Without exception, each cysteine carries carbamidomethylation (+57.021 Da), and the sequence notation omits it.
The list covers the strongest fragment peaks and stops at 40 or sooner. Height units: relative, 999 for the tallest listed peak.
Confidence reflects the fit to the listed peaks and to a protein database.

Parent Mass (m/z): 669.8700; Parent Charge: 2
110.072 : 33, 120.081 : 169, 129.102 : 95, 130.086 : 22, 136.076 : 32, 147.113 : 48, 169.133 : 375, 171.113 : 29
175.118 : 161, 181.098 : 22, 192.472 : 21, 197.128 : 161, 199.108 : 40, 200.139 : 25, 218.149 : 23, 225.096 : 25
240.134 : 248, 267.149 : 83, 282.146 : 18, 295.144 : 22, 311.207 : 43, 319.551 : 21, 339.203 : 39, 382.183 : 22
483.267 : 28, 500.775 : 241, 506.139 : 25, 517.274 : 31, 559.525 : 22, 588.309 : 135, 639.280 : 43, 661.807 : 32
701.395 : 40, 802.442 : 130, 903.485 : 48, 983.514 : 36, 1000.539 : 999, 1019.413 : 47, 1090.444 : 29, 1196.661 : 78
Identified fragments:
ion	m/z
y1 +R	175.118
y4 +QVD	517.274
y5 +A	588.309
y6 +L	701.395
y7 +T	802.442
y8 +T	903.485
y9 +P	1000.539
y9++	500.775
y11 +PV	1196.661
b3 +AAP	240.134
b4 +V	339.203
y9-NH3	983.514
a4	311.207
int. PV-CO	169.133
int. PT-CO	171.113
int. PT-H2O	181.098
int. PV	197.128
int. PT	199.108
Sequence: AAPVPTTLAQVDR (firm)
Calculated mass: 1337.7303 Da
Mass error: -3.6 ppm
Matched intensity: 76%
Bonds covered: 9 of 12
Protein: CCR4-NOT transcription complex subunit 9 (CNOT9, Q92600)
Position in protein: 7-19
Species: Homo sapiens
Observed mass: 1337.725 Da
Order not fixed by the main ion series: Q10-D12

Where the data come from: Species sampled: Homo sapiens. Frag. method: HCD.